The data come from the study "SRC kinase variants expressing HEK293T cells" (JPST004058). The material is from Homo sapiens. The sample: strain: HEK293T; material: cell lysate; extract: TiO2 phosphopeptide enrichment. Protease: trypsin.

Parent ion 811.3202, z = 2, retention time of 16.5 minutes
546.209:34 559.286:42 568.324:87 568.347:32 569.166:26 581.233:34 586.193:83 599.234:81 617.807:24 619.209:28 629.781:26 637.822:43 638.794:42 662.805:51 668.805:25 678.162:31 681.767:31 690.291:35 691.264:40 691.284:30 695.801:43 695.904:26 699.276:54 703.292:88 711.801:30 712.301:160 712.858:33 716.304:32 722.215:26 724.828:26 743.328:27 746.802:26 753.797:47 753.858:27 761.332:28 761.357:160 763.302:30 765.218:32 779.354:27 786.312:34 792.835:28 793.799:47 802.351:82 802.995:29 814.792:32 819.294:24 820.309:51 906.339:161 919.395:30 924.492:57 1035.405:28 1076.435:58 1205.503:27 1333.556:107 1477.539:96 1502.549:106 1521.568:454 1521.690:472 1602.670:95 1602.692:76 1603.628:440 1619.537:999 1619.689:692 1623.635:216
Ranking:
#1 QC[+57.0215]QEGLSENS[+79.9663]AYR, 65%
#2 QC[+57.0215]QEGLSENSAY[+79.9663]R, 25%
The site of the modification is ambiguous.
Protein: YY1-associated protein 1 (YY1AP1, Q9H869)
Species: Homo sapiens
Labelled peaks, assuming the first: 819.294 is y6, 906.339 is y7, 1076.435 is y9, 1205.503 is y10, 1333.556 is y11, 716.304 is b6, 586.193 is b5-NH3, 699.276 is b6-NH3, 786.312 is b7-NH3